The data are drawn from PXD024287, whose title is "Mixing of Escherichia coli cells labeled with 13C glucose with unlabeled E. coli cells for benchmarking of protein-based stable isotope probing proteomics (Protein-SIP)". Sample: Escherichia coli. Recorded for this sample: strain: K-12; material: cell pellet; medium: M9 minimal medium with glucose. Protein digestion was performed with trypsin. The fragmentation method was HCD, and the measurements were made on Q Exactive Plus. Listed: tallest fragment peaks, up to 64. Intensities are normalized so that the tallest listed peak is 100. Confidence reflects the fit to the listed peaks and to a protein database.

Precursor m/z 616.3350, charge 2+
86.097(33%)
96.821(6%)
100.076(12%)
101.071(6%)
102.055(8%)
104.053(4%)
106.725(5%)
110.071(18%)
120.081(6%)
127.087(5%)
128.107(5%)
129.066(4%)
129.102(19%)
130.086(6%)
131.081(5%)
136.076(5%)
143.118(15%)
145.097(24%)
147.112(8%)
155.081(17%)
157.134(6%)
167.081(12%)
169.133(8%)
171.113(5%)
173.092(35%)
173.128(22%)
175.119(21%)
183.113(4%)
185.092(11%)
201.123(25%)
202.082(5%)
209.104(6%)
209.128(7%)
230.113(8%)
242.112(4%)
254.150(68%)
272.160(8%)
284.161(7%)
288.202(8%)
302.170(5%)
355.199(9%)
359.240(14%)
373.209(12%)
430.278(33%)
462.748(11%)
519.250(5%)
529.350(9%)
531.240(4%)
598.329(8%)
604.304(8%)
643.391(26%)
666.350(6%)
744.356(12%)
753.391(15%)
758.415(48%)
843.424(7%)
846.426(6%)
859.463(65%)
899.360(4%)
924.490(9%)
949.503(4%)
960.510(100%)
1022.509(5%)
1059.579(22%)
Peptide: ATVTTDNVAALR
Conf.: 99%
Theoretical neutral mass: 1230.6568 Da
Share of listed intensity explained: 68%
Cleavages seen: 10 of 11
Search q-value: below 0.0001
Source protein: TraT complement resistance protein (traT, P13979)
Protein positions: 179-190
Neutral mass: 1230.655 Da
Order taken from the database: A1-T2
Explained peaks:
ion	m/z
y1 +R	175.12
y2 +L	288.20
y3 +A	359.24
y4 +A	430.28
y5 +V	529.35
y6 +N	643.39
y7 +D	758.42
y8 +T	859.46
y9 +T	960.51
y10 +V	1059.58
b2 +AT	173.09
b3 +V	272.16
b4 +T	373.21
b2-H2O	155.08
b3-H2O	254.15
b4-H2O	355.20
a2	145.10
int. VA-CO	143.12
int. VA	171.11
int. TV-CO	173.13
int. TV-H2O	183.11
int. TV	201.12
int. TVT-H2O	284.16
int. TVT	302.17
imm L/I	86.10